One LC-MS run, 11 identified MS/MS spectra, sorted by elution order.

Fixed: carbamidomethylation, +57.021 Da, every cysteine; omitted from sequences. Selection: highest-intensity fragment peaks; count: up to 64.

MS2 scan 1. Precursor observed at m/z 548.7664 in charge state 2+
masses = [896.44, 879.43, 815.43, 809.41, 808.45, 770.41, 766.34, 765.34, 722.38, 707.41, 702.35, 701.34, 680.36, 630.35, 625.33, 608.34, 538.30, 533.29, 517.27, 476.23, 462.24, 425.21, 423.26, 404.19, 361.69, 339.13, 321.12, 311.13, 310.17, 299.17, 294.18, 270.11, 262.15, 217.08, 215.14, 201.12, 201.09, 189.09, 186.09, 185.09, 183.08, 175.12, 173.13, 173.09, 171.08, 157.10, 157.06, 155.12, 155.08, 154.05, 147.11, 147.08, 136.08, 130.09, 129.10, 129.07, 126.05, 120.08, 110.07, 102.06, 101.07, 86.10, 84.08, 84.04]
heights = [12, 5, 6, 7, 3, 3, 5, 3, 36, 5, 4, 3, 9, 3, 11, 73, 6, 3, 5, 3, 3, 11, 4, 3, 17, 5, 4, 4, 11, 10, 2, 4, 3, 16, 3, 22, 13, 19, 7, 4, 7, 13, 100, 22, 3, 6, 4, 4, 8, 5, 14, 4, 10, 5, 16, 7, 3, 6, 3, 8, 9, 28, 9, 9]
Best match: EASSPSIYSR - 0.99
Matched peaks:
  175.12 y_1 +R
  262.15 y_2 +S
  425.21 y_3 +Y
  538.30 y_4 +I
  625.33 y_5 +S
  722.38 y_6 +P
  361.69 y_6^2
  809.41 y_7 +S
  896.44 y_8 +S
  201.09 b_2 +EA
  183.08 b_2-H2O
  270.11 b_3-H2O
  102.06 a_1
  173.09 a_2
  84.04 imm E-H2O
  86.10 imm L/I
  136.08 imm Y

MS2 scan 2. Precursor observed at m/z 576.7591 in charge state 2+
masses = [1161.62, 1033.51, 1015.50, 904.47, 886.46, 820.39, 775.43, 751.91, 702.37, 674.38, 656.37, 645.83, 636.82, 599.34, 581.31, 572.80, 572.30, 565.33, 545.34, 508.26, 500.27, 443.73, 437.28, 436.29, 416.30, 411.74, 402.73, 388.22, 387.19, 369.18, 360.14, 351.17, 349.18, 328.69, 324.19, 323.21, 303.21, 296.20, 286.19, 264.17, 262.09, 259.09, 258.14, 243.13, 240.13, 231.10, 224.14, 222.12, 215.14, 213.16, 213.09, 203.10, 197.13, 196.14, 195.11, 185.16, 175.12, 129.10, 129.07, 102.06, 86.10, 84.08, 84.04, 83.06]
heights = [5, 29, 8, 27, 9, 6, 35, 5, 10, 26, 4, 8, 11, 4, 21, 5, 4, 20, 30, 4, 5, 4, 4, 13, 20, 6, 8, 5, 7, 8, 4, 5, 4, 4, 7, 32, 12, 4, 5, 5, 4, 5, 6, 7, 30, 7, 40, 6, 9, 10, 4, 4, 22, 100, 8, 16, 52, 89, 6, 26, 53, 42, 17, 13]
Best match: M(+15.99)NAGWLDSSR - 0.90
Matched peaks:
  175.12 y_1 +R
  349.18 y_3 +SS
  820.39 y_7
  262.09 b_2 +M(+15.99)N
  86.10 imm L/I

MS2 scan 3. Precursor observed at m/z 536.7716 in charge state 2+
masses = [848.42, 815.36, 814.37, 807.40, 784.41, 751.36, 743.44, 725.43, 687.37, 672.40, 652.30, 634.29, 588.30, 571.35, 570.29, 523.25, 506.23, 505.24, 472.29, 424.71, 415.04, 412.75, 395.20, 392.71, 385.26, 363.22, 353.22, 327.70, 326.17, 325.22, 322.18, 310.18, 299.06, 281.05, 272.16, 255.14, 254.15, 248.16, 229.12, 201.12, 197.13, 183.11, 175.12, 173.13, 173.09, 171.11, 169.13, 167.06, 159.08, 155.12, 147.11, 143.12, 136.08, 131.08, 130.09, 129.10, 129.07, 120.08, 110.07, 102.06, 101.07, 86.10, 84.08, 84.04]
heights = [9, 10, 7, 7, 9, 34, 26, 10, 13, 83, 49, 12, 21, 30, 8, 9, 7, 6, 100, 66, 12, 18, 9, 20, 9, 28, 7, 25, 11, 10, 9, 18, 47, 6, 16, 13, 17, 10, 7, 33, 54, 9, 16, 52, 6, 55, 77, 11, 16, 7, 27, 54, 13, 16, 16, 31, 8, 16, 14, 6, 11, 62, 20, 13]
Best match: (-17.03)-QIPVEQM(+15.99)TK - 0.99
Matched peaks:
  147.11 y_1 +K
  248.16 y_2 +T
  395.20 y_3 +M(+15.99)
  523.25 y_4 +Q
  652.30 y_5 +E
  751.36 y_6 +V
  848.42 y_7 +P
  424.71 y_7^2
  322.18 b_3 +(-17.03)-QIP
  129.10 y_1-H2O
  130.09 y_1-NH3
  505.24 y_4-H2O
  506.23 y_4-NH3
  588.30 y_5-CH4SO
  634.29 y_5-H2O
  687.37 y_6-CH4SO
  392.71 y_7-CH4SO^2
  84.04 a_1
  197.13 a_2
  326.17 internal PVE
  84.08 imm K-NH3
  86.10 imm L/I
  101.07 imm Q
  102.06 imm E

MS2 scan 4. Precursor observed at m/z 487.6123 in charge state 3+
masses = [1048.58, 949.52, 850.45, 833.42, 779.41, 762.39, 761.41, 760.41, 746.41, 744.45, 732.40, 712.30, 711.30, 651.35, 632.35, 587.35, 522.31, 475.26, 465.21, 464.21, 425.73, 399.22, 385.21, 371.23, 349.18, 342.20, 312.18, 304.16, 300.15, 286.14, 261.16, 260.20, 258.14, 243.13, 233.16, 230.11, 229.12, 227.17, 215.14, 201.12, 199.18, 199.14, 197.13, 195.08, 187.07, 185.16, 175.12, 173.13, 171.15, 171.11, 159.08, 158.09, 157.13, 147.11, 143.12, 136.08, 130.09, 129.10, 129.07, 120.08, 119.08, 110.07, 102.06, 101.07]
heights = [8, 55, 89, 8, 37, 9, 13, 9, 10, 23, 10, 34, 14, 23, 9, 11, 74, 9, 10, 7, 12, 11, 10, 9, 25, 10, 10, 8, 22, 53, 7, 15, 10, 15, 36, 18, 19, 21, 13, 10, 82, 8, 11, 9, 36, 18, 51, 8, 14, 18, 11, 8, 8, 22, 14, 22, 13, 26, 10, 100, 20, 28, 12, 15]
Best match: ILDAVVAQEPLHR - 0.99
Matched peaks:
  175.12 y_1 +R
  312.18 y_2 +H
  522.31 y_4 +PL
  651.35 y_5 +E
  779.41 y_6 +Q
  850.45 y_7 +A
  425.73 y_7^2
  949.52 y_8 +V
  475.26 y_8^2
  1048.58 y_9 +V
  227.17 b_2 +IL
  342.20 b_3 +D
  158.09 y_1-NH3
  761.41 y_6-H2O
  762.39 y_6-NH3
  833.42 y_7-NH3
  199.18 a_2
  143.12 internal AV-CO
  159.08 internal DA-CO
  171.11 internal AV
  171.15 internal VV-CO
  187.07 internal DA
  199.14 internal VV
  201.12 internal LD-CO
  229.12 internal LD
  286.14 internal DAV
  300.15 internal LDA
  385.21 internal DAVV
  399.22 internal LDAV
  101.07 imm Q
  102.06 imm E
  110.07 imm H

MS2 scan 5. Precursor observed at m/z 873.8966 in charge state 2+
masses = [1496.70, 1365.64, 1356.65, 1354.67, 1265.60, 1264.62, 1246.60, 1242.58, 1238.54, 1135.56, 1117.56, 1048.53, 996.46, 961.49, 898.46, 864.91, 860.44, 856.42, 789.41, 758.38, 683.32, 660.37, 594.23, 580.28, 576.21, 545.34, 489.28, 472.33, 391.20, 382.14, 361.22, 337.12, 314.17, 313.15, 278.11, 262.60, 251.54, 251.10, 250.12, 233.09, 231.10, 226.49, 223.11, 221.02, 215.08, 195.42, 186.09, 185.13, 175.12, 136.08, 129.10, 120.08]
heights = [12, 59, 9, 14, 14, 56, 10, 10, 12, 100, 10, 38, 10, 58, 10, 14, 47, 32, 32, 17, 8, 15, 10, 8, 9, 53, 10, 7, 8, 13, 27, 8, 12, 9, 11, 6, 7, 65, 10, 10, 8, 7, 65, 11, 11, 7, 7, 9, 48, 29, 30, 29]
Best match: SYMTESSTAEDALSVR - 0.99
Matched peaks:
  175.12 y_1 +R
  361.22 y_3 +SV
  545.34 y_5 +AL
  660.37 y_6 +D
  789.41 y_7 +E
  860.44 y_8 +A
  961.49 y_9 +T
  1048.53 y_10 +S
  1135.56 y_11 +S
  1365.64 y_13 +TE
  683.32 y_13^2
  1496.70 y_14 +M
  251.10 b_2 +SY
  382.14 b_3 +M
  1117.56 y_11-H2O
  1246.60 y_12-H2O
  233.09 b_2-H2O
  594.23 b_5-H2O
  223.11 a_2
  185.13 internal AL
  231.10 internal TE
  136.08 imm Y

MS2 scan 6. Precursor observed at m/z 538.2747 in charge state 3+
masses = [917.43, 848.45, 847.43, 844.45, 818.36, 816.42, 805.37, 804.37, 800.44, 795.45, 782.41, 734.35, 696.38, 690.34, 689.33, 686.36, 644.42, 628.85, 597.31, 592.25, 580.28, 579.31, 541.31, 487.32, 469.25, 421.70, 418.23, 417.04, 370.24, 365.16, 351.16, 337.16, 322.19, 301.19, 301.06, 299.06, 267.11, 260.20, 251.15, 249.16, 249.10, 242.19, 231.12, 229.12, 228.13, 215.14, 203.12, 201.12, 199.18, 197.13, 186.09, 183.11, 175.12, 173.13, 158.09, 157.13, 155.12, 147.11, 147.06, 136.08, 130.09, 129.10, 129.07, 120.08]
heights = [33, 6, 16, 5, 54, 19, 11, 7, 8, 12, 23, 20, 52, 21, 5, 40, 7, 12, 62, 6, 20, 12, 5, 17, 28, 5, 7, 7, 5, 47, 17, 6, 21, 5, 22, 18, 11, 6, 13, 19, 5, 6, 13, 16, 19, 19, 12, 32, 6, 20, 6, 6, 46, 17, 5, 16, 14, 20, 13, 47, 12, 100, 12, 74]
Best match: KGQSGSSGEVVQFFR - 0.99
Matched peaks:
  175.12 y_1 +R
  322.19 y_2 +F
  469.25 y_3 +F
  597.31 y_4 +Q
  696.38 y_5 +V
  795.45 y_6 +V
  689.33 b_8
  818.36 b_9 +E
  917.43 b_10 +V
  158.09 y_1-NH3
  580.28 y_4-NH3
  734.35 y_14-NH3^2
  120.08 imm F

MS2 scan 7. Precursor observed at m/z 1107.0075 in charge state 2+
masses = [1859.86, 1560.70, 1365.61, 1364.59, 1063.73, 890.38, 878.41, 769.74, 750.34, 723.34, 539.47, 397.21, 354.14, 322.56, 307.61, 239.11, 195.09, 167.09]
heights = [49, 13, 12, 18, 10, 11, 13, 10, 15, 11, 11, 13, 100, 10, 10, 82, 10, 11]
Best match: THDPLADVSNDLGHSTQDYK - 0.90
Matched peaks:
  878.41 y_7
  1364.59 y_12
  1859.86 y_17
  239.11 b_2 +TH
  354.14 b_3 +D
  750.34 b_7
  723.34 y_6-H2O
  1560.70 y_14-H2O
  167.09 internal GH-CO
  195.09 internal GH
  397.21 internal DPLA

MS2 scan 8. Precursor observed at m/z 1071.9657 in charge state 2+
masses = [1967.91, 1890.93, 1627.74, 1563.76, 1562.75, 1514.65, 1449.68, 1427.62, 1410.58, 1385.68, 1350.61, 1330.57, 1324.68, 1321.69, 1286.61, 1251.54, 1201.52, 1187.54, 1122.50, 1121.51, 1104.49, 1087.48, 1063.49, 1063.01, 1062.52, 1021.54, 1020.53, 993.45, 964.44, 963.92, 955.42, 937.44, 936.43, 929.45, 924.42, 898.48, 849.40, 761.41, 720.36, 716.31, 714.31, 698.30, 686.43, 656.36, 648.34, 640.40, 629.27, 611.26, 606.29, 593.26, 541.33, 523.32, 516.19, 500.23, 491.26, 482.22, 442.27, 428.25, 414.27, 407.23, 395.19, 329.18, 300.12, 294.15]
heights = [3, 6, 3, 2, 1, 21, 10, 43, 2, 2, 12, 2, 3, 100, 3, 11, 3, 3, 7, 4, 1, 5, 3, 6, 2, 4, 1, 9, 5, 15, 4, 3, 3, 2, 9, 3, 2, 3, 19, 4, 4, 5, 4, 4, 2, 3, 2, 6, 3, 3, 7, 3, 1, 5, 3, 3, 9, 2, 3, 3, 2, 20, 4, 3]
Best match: DTPDSLSPENYGNFDTQSR - 0.99
Matched peaks:
  491.26 y_4
  606.29 y_5 +D
  924.42 y_8 +GNF
  1087.48 y_9 +Y
  1201.52 y_10 +N
  1330.57 y_11 +E
  1427.62 y_12 +P
  714.31 y_12^2
  1514.65 y_13 +S
  1627.74 y_14 +L
  963.92 y_17^2 +PDS
  516.19 b_5
  716.31 b_7 +LS
  1410.58 y_12-NH3
  955.42 y_17-NH3^2
  611.26 b_6-H2O
  698.30 b_7-H2O
  300.12 internal PDS
  500.23 internal PDSLS

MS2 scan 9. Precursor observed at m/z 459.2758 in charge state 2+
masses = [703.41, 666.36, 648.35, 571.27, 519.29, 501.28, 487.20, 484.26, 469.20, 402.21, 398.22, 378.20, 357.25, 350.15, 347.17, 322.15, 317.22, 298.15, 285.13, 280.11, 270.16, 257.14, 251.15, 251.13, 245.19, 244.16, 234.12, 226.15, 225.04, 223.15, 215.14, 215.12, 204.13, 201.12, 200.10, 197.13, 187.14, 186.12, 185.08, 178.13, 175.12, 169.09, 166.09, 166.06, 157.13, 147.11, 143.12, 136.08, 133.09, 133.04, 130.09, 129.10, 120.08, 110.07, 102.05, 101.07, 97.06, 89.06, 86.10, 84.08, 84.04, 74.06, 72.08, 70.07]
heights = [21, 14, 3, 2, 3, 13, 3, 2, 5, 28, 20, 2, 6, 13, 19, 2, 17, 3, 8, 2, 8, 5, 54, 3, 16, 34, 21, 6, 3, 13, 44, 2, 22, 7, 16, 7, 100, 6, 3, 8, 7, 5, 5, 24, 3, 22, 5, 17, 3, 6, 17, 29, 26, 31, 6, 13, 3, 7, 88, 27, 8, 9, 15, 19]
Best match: TLAQFLPK - 0.98
Matched peaks:
  147.11 y_1 +K
  244.16 y_2 +P
  357.25 y_3 +L
  703.41 y_6 +AQF
  215.14 b_2 +TL
  129.10 y_1-H2O
  130.09 y_1-NH3
  226.15 y_2-H2O
  197.13 b_2-H2O
  74.06 a_1
  187.14 a_2
  200.10 internal AQ
  347.17 internal AQF
  70.07 imm P
  84.04 imm Q-NH3
  84.08 imm K-NH3
  86.10 imm L/I
  101.07 imm Q
  120.08 imm F

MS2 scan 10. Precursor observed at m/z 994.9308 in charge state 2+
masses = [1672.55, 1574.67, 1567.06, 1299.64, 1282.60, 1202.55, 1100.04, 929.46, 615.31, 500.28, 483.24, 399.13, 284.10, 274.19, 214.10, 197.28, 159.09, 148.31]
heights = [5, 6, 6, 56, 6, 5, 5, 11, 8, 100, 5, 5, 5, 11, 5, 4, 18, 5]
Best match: WNDNCPSWNTVDPEVR - 0.90
Matched peaks:
  274.19 y_2 +VR
  500.28 y_4 +PE
  615.31 y_5 +D
  929.46 y_8 +NTV
  1299.64 y_11 +PSW
  1282.60 y_11-NH3
  284.10 b_2-NH3
  399.13 b_3-NH3
  159.09 imm W

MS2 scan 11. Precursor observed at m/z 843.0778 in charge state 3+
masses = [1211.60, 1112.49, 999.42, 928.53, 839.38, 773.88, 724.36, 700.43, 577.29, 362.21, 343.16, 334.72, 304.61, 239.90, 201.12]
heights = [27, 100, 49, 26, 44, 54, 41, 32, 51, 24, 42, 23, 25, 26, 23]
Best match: VENILLNDAGNYVLCDFGSATNK - 0.90
Matched peaks:
  362.21 y_3 +TNK
  577.29 y_6 +GSA
  724.36 y_7 +F
  839.38 y_8 +D
  999.42 y_9 +C
  1112.49 y_10 +L
  343.16 b_3 +VEN
  201.12 a_2

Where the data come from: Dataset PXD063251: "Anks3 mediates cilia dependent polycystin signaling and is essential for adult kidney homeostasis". Origin (species): Mus musculus. Anti-Anks3 immunoprecipitation with Protein G magnetic beads; SDS-PAGE, 75 kDa band excised, in-gel reduction, alkylation and trypsin digestion; nanoACQUITY C18 nanoLC, Orbitrap HCD MS/MS, label-free quantitation, triplicate injections. Conditions of this sample: strain: Pkd1 flox/flox; Pax8rtTA; TetOCre; material: primary kidney cell culture; extract: anti-Anks3 immunoprecipitate, 75 kDa gel band. The protease here was trypsin. Recorded on Q Exactive Plus.